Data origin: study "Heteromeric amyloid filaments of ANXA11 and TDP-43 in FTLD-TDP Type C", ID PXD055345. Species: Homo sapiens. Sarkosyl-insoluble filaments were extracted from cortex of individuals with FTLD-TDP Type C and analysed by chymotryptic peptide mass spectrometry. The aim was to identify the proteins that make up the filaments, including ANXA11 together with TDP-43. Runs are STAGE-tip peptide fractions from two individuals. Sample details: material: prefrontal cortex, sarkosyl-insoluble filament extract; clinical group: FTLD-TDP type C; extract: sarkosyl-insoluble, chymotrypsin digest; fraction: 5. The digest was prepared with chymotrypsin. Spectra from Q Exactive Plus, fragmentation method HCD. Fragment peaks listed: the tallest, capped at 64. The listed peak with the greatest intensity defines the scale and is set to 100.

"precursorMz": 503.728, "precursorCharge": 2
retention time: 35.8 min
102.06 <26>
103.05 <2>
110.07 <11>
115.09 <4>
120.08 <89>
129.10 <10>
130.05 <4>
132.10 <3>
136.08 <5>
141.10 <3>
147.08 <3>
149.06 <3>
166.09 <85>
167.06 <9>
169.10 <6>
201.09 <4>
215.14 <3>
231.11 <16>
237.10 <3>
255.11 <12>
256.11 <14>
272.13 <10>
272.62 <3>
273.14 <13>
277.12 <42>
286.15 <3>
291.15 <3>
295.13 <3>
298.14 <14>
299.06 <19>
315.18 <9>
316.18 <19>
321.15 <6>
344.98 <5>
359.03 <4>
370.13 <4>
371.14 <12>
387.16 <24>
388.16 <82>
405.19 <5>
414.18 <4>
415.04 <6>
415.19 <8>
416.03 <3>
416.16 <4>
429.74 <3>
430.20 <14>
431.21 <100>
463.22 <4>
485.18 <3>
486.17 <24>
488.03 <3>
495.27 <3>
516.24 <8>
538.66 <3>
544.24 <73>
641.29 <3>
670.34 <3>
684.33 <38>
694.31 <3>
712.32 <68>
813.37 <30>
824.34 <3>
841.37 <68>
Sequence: REEEPAEF, 99%
Molecular formula: C43H63N11O17 | Intensity explained: 55% | Cleavages seen: 6 of 7 | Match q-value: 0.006 | Taxon: Homo sapiens
Fragment assignments:
102.06 <26> = imm. E
103.05 <2> = none
110.07 <11> = none
115.09 <4> = none
120.08 <89> = imm. F
129.10 <10> = none
130.05 <4> = none
132.10 <3> = none
136.08 <5> = none
141.10 <3> = PA-CO internal
147.08 <3> = none
149.06 <3> = none
166.09 <85> = y1
167.06 <9> = none
169.10 <6> = PA internal
201.09 <4> = AE internal
215.14 <3> = none
231.11 <16> = none
237.10 <3> = none
255.11 <12> = none
256.11 <14> = none
272.13 <10> = none
272.62 <3> = b4^2
273.14 <13> = none
277.12 <42> = y2-H2O
286.15 <3> = b2
291.15 <3> = none
295.13 <3> = y2
298.14 <14> = EPA internal
299.06 <19> = none
315.18 <9> = none
316.18 <19> = none
321.15 <6> = b5^2
344.98 <5> = none
359.03 <4> = none
370.13 <4> = none
371.14 <12> = none
387.16 <24> = none
388.16 <82> = none
405.19 <5> = none
414.18 <4> = none
415.04 <6> = none
415.19 <8> = b3
416.03 <3> = none
416.16 <4> = none
429.74 <3> = none
430.20 <14> = none
431.21 <100> = none
463.22 <4> = y4
485.18 <3> = none
486.17 <24> = none
488.03 <3> = none
495.27 <3> = none
516.24 <8> = a4
538.66 <3> = none
544.24 <73> = b4
641.29 <3> = b5
670.34 <3> = none
684.33 <38> = a6
694.31 <3> = b6-H2O
712.32 <68> = b6
813.37 <30> = a7
824.34 <3> = b7-NH3
841.37 <68> = b7